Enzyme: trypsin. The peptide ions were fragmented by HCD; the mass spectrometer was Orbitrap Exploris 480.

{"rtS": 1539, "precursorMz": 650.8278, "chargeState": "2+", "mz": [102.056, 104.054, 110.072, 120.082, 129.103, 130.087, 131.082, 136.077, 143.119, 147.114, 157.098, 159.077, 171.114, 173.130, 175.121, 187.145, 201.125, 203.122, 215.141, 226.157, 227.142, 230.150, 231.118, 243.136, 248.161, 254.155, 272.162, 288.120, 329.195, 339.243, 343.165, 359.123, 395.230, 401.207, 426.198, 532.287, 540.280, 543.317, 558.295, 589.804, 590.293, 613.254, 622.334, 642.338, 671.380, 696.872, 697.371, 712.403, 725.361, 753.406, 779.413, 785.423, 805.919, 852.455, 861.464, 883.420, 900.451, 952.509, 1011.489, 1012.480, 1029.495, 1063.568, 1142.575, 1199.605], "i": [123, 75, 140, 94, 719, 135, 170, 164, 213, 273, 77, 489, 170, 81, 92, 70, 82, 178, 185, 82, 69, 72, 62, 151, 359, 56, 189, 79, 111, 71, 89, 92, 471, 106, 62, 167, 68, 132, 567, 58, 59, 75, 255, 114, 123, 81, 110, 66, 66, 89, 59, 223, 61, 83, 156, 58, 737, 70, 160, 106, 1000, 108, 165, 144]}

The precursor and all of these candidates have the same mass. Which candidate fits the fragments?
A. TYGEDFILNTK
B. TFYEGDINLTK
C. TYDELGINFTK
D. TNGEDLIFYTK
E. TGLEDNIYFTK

Best fit: E
Per candidate, the matched b and y ions number 3 for A, 3 for B, 4 for C, 5 for D and 13 for E.

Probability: 99%
Fragment ions: 147.114 (y1); 248.161 (y2); 395.230 (y3); 558.295 (y4); 671.380 (y5); 785.423 (y6); 900.451 (y7); 1029.495 (y8); 1142.575 (y9); 1199.605 (y10); 159.077 (b2); 272.162 (b3); 401.207 (b4); 129.103 (y1-H2O); 130.087 (y1-NH3); 230.150 (y2-H2O); 540.280 (y4-H2O); 883.420 (y7-NH3); 1011.489 (y8-H2O); 254.155 (b3-H2O); 613.254 (b6-NH3); 131.082 (a2); 143.119 (internal GL-CO); 171.114 (internal GL); 215.141 (internal LE-CO); 243.136 (internal LE); 343.165 (internal DNI); 359.123 (internal EDN); 102.056 (immonium E); 120.082 (immonium F); 136.077 (immonium Y)